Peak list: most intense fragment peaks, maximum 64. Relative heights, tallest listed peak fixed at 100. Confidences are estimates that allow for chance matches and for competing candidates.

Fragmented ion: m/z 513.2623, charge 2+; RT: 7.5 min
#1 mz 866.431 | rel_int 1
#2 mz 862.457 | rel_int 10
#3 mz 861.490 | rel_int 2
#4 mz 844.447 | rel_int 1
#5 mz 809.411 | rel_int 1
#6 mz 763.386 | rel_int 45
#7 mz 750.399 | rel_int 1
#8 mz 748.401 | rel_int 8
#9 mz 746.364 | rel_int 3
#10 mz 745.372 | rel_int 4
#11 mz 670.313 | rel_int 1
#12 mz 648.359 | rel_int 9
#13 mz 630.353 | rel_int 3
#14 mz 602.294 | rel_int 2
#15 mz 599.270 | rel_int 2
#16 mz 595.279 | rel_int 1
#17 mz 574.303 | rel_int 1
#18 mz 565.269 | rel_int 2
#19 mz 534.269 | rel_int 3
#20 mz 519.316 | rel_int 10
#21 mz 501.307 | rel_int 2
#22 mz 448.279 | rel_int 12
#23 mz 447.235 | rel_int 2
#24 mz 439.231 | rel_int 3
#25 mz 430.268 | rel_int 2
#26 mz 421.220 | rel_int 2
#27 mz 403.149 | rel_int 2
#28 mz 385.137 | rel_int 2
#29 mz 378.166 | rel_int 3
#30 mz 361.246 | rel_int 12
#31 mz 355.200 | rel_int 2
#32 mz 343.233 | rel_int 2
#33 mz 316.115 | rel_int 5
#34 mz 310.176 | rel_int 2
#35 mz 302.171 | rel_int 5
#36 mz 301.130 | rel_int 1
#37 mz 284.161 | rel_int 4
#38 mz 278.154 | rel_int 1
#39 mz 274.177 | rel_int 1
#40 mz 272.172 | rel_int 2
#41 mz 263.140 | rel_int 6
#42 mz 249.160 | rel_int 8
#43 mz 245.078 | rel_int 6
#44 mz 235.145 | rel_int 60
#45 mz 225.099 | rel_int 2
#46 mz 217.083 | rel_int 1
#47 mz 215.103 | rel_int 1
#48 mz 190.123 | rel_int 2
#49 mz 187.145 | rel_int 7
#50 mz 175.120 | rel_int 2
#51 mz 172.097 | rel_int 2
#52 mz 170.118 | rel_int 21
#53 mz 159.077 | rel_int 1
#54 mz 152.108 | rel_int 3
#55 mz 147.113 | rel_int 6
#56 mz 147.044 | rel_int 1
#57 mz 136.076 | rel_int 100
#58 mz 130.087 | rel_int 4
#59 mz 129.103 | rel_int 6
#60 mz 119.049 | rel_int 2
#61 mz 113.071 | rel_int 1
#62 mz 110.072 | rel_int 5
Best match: YVDEASK[hydroxyisobutyryl]K (90%)
Modified residues: hydroxyisobutyrylation on K7
Error: +2.3 ppm
Intensity explained: 76%
Species: Mus musculus
Fragment matches:
- 129.103: y1-H2O+
- 130.087: y1-NH3+
- 136.076: imm Y
- 147.113: y1+
- 159.077: internal AS
- 215.103: internal VD
- 217.083: internal DE-CO
- 235.145: a2+
- 245.078: internal DE
- 263.140: b2+
- 274.177: internal SK[hydroxyisobutyryl]-CO
- 284.161: internal SK[hydroxyisobutyryl]-H2O
- 302.171: internal SK[hydroxyisobutyryl]
- 316.115: internal DEA
- 343.233: y2-H2O+
- 361.246: y2+
- 378.166: b3+
- 403.149: internal DEAS
- 430.268: y3-H2O+
- 448.279: y3+
- 501.307: y4-H2O+
- 519.316: y4+
- 630.353: y5-H2O+
- 648.359: y5+
- 745.372: y6-H2O+
- 746.364: y6-NH3+
- 763.386: y6+
- 844.447: y7-H2O+
- 862.457: y7+

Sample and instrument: In terms of species, the sample is from Mus musculus. The proteins were cleaved with trypsin. Instrument = Q Exactive Plus; fragmentation = HCD.